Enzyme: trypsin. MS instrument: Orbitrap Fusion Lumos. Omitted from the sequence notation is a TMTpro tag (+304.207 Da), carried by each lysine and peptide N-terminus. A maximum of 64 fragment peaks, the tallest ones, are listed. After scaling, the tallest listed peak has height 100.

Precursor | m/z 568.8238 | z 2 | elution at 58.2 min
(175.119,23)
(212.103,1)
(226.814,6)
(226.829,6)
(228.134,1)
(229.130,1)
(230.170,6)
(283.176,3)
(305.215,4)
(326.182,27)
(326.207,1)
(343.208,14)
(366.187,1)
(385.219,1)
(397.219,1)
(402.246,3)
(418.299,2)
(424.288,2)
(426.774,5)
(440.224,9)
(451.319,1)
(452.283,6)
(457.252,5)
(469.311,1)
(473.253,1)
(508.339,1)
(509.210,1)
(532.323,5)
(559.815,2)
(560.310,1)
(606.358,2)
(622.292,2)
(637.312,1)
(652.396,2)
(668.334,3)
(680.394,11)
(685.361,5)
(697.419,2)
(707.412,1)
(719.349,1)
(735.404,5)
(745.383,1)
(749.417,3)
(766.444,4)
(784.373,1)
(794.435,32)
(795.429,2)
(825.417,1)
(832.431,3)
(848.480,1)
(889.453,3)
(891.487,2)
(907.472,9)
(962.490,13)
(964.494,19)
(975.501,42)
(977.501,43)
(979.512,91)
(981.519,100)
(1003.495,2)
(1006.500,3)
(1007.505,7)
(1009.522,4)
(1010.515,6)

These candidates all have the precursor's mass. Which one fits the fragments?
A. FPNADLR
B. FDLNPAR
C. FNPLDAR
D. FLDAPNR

FDLNPAR, labeled B. b and y ions matched to peaks: 3 for A, 9 for B, 4 for C and 7 for D.

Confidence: very likely, 95%
Peak annotations: b4 at 794.435, y3-NH3 at 326.182, y1 at 175.119, y3 at 343.208, b3 at 680.394, y4-NH3 at 440.224, b1 at 452.283, y6 at 685.361, y4 at 457.252, whole tag at 305.215, a4 at 766.444, y6-NH3 at 668.334, b5 at 891.487, p-H2O^2 at 559.815, a1 at 424.288, a3 at 652.396, y4^2 at 229.130, p-NH3^2 at 560.310